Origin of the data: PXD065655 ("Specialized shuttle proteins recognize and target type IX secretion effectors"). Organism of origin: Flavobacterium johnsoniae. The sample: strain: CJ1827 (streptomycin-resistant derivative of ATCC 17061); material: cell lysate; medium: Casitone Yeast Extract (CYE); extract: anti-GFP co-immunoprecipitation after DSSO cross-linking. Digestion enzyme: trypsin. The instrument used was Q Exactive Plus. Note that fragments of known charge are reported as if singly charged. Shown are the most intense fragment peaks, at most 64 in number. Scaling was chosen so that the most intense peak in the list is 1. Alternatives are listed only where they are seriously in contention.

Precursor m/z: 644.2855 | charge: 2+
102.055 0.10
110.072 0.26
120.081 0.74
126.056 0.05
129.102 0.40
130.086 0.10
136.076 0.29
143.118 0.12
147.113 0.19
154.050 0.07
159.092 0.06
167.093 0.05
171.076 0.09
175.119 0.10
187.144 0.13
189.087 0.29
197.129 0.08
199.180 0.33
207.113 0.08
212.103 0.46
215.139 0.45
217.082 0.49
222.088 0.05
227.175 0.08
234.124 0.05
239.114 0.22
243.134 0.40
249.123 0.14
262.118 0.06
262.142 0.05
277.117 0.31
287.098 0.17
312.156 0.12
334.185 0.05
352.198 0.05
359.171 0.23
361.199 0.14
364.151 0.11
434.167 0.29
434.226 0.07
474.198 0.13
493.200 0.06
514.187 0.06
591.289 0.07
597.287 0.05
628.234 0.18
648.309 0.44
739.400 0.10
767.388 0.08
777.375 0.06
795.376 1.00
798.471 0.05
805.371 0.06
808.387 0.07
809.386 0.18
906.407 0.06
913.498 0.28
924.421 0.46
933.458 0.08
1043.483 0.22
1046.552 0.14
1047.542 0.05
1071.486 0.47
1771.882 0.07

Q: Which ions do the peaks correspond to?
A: 175.119 (y1); 361.199 (y2); 591.289 (y4); 648.309 (y5); 795.376 (y6); 924.421 (y7); 1071.486 (y8); 217.082 (b2); 364.151 (b3); 777.375 (y6-H2O); 906.407 (y7-H2O); 189.087 (a2); 474.198 (internal GTEW); 102.055 (imm E); 120.081 (imm F); 159.092 (imm W)

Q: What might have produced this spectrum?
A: SEFEFGTEWR
Probability correct: 0.99

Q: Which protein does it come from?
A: TonB-linked outer membrane protein, SusC/RagA family (SAMN05444388_10228, A0A1M5IBV6), residues 685 to 694.

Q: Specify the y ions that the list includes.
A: y1, y2, y4, y5, y6, y7 and y8.

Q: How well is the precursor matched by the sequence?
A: Computed m/z 644.2857, giving -0.2 ppm error.

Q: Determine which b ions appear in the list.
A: b2 and b3.